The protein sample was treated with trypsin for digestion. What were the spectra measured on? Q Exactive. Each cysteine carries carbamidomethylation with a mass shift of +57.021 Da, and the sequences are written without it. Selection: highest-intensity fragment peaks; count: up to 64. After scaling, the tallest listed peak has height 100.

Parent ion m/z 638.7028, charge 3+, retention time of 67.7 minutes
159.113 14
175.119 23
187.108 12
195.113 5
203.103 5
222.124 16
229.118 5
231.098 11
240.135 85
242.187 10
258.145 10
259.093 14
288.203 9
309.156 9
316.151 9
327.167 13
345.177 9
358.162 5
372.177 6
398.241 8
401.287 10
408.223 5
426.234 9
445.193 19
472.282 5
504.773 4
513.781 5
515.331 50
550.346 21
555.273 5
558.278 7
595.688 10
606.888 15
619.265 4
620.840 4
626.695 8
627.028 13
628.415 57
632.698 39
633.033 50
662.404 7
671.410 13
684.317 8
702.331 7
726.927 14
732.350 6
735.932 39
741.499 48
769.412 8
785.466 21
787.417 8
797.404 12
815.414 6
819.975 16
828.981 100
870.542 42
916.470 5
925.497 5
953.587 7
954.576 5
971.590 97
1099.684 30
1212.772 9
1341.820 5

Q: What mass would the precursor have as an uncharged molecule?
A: It is 1913.087 Da, since (m/z − 1.00728) × 3 gives that value.

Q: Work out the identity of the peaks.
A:
* 828.98 = y14++
* 971.59 = y8
* 240.14 = b2-H2O
* 628.42 = y5
* 515.33 = y4
* 633.03 = precursor-NH3+++
* 741.50 = y6
* 870.54 = y7
* 632.70 = precursor-H2O+++
* 735.93 = y12++
* 1099.68 = y9
* 175.12 = y1
* 785.47 = y13++
* 550.35 = y9++
* 445.19 = internal-SVEE
* 819.98 = y14-H2O++
* 606.89 = y10++
* 726.93 = y12-H2O++
* 159.11 = internal-SV-CO
* 259.09 = internal-EE
* 327.17 = b3-H2O
* 671.41 = y11++
* 797.40 = b7-H2O
* 187.11 = internal-SV
* 231.10 = internal-TE
* 401.29 = y3
* 258.15 = b2
* 595.69 = y15+++
* 242.19 = internal-LK
* 288.20 = y2
* 1212.77 = y10
* 426.23 = b4-H2O
* 316.15 = internal-SVE
* 345.18 = b3
* 787.42 = a7
* 684.32 = b6-H2O
* 662.40 = y11-H2O++
* 953.59 = y8-H2O
* 702.33 = b6
* 372.18 = internal-EEL
* 815.41 = b7
* 358.16 = internal-VEE
* 925.50 = b8-H2O
* 203.10 = internal-TE-CO
* 555.27 = b5-H2O
* 954.58 = y8-H2O isotope
* 472.28 = internal-ELKT
* 229.12 = internal-VE
* 513.78 = b9-H2O++
* 1341.82 = y11

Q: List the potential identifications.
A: EKSVEELKTELLNLLR
Confidence: high
Alternatives: none close